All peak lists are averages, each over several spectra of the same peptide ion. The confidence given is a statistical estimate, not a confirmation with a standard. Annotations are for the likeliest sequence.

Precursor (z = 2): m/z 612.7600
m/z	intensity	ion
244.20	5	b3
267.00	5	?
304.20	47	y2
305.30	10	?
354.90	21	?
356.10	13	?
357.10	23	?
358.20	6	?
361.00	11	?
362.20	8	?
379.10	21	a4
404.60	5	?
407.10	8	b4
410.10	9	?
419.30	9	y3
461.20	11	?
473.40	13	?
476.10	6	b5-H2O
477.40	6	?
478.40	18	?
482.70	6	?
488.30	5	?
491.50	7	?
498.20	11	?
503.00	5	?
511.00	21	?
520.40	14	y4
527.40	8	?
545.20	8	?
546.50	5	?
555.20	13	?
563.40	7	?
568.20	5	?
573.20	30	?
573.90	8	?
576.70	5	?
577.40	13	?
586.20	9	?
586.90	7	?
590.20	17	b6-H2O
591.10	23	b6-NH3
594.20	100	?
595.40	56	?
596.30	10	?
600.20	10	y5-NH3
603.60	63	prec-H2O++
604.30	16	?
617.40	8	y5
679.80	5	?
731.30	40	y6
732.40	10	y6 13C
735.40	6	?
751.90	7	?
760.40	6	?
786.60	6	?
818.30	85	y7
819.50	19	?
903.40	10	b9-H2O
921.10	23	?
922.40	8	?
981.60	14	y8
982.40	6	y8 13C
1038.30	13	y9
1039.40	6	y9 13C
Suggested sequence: GEGYSNPTDER
Match confidence: 0.99
Calculated monoisotopic mass: 1223.5055 Da
Cleavages seen: 8 of 10

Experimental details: The biological source of the sample is Schizosaccharomyces pombe. Dissociation method: CID. Fragment masses are of low resolution, good to about 0.5 m/z.